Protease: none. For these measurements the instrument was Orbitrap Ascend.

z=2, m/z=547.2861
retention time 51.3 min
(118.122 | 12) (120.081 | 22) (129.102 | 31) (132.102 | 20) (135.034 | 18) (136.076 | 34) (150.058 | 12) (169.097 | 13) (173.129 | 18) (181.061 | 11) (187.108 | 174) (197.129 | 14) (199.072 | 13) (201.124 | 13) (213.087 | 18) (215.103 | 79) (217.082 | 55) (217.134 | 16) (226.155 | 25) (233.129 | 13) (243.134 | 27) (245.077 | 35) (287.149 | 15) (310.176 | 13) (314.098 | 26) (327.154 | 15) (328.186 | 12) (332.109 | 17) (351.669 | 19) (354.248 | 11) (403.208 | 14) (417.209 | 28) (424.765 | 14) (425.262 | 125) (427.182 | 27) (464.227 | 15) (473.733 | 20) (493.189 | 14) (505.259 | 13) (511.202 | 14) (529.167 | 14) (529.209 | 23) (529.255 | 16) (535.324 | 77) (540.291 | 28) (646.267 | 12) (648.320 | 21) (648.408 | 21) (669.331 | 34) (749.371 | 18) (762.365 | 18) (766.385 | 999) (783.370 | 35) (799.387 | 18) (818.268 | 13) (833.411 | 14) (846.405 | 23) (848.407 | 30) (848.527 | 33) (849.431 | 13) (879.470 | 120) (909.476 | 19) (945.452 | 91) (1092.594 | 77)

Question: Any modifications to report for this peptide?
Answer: Negative.

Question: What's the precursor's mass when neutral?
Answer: 1092.558 Da, i.e. (m/z − 1.00728) × 2.

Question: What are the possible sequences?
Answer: DVIPEDHRL - 99%

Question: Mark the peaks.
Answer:
mz,ion
766.385,y6
187.108,a2
425.262,y3
879.470,y7
215.103,b2
217.082,ED-CO internal
245.077,ED internal
669.331,y5
540.291,y4
132.102,y1
310.176,b3-H2O
328.186,b3

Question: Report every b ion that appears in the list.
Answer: b2 and b3.